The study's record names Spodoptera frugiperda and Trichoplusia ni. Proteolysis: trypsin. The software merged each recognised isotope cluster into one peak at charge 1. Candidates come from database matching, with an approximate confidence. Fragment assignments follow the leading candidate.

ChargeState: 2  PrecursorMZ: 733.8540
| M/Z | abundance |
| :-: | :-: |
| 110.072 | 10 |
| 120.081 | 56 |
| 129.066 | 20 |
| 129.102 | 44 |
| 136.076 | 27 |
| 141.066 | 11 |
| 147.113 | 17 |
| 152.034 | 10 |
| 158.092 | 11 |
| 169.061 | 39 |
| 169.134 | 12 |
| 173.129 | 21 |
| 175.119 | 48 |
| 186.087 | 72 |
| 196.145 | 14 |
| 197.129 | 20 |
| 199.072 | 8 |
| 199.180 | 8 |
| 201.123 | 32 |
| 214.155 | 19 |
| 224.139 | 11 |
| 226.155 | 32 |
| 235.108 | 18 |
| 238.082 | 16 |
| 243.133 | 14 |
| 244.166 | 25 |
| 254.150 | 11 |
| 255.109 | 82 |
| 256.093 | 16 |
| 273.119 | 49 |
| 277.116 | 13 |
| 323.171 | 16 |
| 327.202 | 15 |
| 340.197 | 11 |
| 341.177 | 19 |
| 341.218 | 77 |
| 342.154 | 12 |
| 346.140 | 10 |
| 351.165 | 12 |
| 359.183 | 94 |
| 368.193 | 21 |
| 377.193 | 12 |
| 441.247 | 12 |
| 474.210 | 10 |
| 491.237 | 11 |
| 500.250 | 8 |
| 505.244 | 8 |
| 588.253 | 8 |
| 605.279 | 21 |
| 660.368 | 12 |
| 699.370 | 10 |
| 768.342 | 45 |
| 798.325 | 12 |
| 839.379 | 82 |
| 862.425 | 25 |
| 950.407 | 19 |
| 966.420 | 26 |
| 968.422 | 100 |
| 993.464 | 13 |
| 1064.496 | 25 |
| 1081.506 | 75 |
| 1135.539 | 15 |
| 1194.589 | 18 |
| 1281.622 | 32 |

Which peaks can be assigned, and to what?
136.076  imm Y
158.092  a(2)
169.061  b(2)-NH3
173.129  int SL-CO
175.119  y(1)
186.087  b(2)
201.123  int SL
235.108  int AY
243.133  int LE
255.109  b(3)-H2O
256.093  b(3)-NH3
273.119  b(3)
359.183  y(2)-H2O
368.193  b(4)-H2O
377.193  y(2)
474.210  y(3)-NH3
491.237  y(3)
588.253  y(4)-NH3
605.279  y(4)
699.370  b(7)
768.342  y(5)
839.379  y(6)
862.425  b(8)
950.407  y(7)-H2O
968.422  y(7)
1081.506  y(8)
1194.589  y(9)
1281.622  y(10)

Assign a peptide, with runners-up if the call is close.
GQSLLEAYNNW(ox)R, good, 90%

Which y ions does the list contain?
y1, y2, y3, y4, y5, y6, y7, y8, y9 and y10.

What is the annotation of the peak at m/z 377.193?
The peak at m/z 377.193 is y(2): the last 2 residues (WR), charge 1+.